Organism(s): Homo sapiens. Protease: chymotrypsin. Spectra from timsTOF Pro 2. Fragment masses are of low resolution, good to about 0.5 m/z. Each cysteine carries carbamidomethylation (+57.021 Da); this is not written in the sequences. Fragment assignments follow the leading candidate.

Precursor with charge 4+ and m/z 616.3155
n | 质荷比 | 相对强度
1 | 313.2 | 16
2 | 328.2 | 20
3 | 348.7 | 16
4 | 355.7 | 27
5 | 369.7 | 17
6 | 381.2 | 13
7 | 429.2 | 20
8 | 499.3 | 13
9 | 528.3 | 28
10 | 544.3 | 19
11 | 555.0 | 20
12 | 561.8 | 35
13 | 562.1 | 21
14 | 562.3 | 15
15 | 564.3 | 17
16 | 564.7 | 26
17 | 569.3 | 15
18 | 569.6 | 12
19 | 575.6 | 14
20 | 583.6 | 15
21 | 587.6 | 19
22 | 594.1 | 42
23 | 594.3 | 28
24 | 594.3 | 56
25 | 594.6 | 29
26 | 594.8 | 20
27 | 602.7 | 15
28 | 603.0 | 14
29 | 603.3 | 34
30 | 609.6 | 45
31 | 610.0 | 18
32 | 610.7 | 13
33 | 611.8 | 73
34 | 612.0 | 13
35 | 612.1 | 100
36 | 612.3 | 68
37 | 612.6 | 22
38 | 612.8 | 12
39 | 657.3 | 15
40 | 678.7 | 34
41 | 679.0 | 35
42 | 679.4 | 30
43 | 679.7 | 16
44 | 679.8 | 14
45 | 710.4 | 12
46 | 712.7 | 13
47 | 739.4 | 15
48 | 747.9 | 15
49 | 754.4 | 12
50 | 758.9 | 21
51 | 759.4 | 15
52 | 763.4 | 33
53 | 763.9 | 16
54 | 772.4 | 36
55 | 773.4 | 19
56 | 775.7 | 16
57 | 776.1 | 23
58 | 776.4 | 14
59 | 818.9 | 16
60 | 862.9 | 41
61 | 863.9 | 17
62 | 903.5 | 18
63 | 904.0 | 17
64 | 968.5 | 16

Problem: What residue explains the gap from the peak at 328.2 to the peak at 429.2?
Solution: The residue mass of threonine (T) is 101.0, which matches the gap of 101.0.

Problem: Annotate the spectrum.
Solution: y3 328.2, y4 429.2, y5 544.3, y6 657.3, y7 772.4, y9 968.5, y14^2+ 763.4, y16^2+ 862.9, b3 381.2, b4 528.3, b5^2+ 313.2, b6^2+ 369.7, b10^2+ 562.3, b13^2+ 747.9, b16^2+ 903.5, b18^3+ 679.0, y7-H2O or y14-H2O^2+ 754.4, precursor-H2O^4+ 612.1, y7 M+1 773.4

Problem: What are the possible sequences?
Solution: HKDFPIAKGERQSPVDIDTHTA
Estimated confidence: near certain